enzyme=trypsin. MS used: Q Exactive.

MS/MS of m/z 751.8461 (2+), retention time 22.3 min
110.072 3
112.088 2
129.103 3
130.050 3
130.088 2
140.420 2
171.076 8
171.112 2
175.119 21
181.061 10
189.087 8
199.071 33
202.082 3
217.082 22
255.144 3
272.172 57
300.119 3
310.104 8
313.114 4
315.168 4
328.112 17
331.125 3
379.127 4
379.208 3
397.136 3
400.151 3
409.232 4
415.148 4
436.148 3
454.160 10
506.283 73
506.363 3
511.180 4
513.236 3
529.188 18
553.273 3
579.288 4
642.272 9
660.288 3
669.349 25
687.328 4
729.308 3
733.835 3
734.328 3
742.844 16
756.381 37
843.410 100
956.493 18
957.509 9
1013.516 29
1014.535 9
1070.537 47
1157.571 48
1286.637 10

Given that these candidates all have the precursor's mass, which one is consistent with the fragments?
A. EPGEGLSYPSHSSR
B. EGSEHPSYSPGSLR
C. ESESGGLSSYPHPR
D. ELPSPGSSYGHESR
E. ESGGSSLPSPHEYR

Candidate C: ESESGGLSSYPHPR. b and y ions matched: 2 for A, 2 for B, 15 for C, 2 for D and 5 for E.

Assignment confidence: firm, 99%
Peak identities: y1 at 175.119, y2 at 272.172, y3 at 409.232, y4 at 506.283, y5 at 669.349, y6 at 756.381, y7 at 843.410, y8 at 956.493, y9 at 1013.516, y10 at 1070.537, y11 at 1157.571, y11++ at 579.288, y13++ at 687.328, b2 at 217.082, b7 at 660.288, y2-NH3 at 255.144, b2-H2O at 199.071, b3-H2O at 328.112, b4-H2O at 415.148, b6-H2O at 529.188, b7-H2O at 642.272, b8-H2O at 729.308, a2 at 189.087, precursor-H2O++ at 742.844, internal-GL at 171.112, internal-SGG at 202.082, internal-SGGL at 315.168, internal-ESGG at 331.125, H immonium at 110.072, R-NH3 immonium at 112.088